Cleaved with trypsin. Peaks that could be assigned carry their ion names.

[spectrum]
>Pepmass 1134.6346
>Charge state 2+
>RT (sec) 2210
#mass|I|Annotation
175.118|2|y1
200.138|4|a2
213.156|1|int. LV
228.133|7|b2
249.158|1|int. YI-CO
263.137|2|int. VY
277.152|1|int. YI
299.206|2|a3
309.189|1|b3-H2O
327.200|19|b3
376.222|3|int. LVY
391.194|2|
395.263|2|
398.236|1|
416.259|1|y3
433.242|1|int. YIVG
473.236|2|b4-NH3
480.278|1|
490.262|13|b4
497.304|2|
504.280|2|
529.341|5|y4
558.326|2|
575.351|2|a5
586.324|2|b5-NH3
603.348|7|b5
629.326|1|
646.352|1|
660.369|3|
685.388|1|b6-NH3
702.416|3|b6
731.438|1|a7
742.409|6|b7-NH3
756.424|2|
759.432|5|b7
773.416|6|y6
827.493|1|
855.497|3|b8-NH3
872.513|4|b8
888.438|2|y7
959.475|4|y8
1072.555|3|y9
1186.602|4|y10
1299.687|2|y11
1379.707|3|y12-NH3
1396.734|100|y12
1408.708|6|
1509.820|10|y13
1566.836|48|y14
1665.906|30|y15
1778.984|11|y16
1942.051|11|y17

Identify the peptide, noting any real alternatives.
1) NLVYIVGLPLNLADEDLLQR, almost certain

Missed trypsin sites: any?
No missed sites.

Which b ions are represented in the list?
b2, b3, b4, b5, b6, b7 and b8.